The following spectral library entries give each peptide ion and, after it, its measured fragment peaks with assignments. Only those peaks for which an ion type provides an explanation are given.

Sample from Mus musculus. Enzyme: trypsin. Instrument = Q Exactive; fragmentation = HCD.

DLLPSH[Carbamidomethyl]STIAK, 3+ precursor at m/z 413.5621
86.097 [989] immonium L/I
88.040 [35] a1
110.071 [159] immonium H
129.102 [451] y1-H2O
130.086 [250] y1-NH3
147.112 [263] y1
157.097 [61] internal-PS-CO
183.149 [34] internal-LP-CO
185.092 [27] internal-PS
200.139 [36] y2-H2O
201.123 [999] a2
211.143 [30] internal-LP
218.149 [139] y2
229.117 [250] b2
282.118 [52] internal-SH[Carbamidomethyl]
357.198 [81] y6(2+)
400.716 [113] y7(2+)
440.236 [46] y8-H2O(2+)
449.242 [340] y8(2+)
466.202 [25] internal-PSH[Carbamidomethyl]S
505.785 [34] y9(2+)
519.311 [58] y5
567.247 [56] internal-PSH[Carbamidomethyl]ST
680.335 [58] internal-PSH[Carbamidomethyl]STI
713.391 [52] y6
800.426 [88] y7
897.477 [36] y8
Certainty: fairly high, 90%